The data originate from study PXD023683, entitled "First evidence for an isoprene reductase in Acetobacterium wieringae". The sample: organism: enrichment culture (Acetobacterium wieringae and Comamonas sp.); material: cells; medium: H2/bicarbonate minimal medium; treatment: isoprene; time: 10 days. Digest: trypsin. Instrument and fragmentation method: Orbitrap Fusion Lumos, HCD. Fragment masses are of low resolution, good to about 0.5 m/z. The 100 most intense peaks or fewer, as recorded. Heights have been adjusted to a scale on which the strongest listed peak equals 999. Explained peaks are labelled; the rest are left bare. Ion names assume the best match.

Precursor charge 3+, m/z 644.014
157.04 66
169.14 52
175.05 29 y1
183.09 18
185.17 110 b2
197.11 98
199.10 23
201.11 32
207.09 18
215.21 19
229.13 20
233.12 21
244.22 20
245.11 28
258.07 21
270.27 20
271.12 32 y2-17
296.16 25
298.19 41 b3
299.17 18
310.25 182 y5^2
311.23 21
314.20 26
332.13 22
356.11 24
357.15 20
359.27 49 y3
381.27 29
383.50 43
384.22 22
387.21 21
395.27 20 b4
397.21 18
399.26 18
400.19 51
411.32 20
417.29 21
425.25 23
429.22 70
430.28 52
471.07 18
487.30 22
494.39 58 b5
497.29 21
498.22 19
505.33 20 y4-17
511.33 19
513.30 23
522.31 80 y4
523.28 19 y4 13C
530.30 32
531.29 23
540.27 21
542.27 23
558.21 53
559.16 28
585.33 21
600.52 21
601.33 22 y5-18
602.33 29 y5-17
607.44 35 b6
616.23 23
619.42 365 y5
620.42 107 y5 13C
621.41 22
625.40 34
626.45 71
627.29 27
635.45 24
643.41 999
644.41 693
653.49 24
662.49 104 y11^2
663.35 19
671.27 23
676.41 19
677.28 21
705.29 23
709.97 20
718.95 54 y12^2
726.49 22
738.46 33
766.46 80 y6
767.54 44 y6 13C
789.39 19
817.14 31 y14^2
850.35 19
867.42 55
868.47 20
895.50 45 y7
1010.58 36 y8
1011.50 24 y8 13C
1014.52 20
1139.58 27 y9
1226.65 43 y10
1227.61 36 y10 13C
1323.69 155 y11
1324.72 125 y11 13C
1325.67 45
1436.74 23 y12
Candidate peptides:
1. ALIPVLPSEDEFPYAIR (0.99)
Calculated mass: 1929.0248 Da
Intensity explained: 36%
Bonds covered: 14 of 16
Stretches of unproven order: A1-L2, A15-I16